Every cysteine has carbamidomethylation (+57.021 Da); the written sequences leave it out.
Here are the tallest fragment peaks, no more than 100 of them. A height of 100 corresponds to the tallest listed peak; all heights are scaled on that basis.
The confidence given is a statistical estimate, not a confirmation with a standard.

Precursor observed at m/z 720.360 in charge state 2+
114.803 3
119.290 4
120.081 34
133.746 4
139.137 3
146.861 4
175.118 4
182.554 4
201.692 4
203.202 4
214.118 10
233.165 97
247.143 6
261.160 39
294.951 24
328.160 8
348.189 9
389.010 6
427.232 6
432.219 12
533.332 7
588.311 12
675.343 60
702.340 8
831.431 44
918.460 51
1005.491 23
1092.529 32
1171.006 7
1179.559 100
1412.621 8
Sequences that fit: {"FISSSSGVSGVGAER": 0.99}
PTMs: none; Chemical formula: C60H98N18O23; Theoretical neutral mass: 1438.7052 Da; Share of listed intensity explained: 83%; Cleavages seen: 9 of 14; Source protein: Calcium/calmodulin-dependent protein kinase type 1D (CAMK1D, Q8IU85); Position in protein: 356-370; Protein's organism: Homo sapiens; Measured neutral mass: 1438.705 Da; Residues the ladder does not order: F1-I2, G7-V8, G10-V11, G12-E14
Marked peaks: F immonium 120.081, y1 175.118, int GVG 214.118, a2 233.165, b2 261.160, b3 348.189, y4 432.219, y6 588.311, y7 675.343, y9 831.431, y10 918.460, y11 1005.491, y12 1092.529, y13 1179.559

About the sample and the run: Material from Homo sapiens was analysed. Fragmentation method: HCD.